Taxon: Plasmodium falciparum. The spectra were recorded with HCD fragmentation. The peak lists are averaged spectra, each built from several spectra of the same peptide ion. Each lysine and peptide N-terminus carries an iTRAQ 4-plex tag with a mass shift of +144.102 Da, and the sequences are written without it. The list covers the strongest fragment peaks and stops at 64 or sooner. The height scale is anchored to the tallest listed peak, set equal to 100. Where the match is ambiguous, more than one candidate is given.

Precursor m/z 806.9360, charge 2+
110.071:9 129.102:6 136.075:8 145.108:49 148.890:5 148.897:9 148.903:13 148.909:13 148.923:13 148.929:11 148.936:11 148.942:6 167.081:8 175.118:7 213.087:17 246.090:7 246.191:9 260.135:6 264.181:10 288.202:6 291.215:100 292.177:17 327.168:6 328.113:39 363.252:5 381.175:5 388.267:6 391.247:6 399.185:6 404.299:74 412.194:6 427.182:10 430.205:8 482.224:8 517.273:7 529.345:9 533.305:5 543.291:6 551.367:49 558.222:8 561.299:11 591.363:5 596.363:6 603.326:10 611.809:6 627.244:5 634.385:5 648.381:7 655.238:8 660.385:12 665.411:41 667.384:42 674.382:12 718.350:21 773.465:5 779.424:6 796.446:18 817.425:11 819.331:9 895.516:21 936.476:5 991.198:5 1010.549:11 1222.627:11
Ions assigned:
- 291.215: y1
- 404.299: y2
- 551.367: y3
- 665.411: y4
- 796.446: y5
- 895.516: y6
- 1010.549: y7
- 1222.627: y9
- 611.809: y9 2+
- 292.177: b1
- 391.247: b2
- 603.326: b4
- 718.350: b5
- 817.425: b6
- 648.381: y4-NH3
- 779.424: y5-NH3
- 264.181: a1
- 363.252: a2
- 213.087: internal PD
- 246.090: internal MN
- 328.113: internal PDD
- 427.182: internal VPDD
- 558.222: internal PDDVM
- 145.108: tag ion
Assignment: FVPDDVMNFIK [very high]
PTMs: only the fixed ones
Monoisotopic mass: 1611.8574 Da
Bonds covered: 9 of 10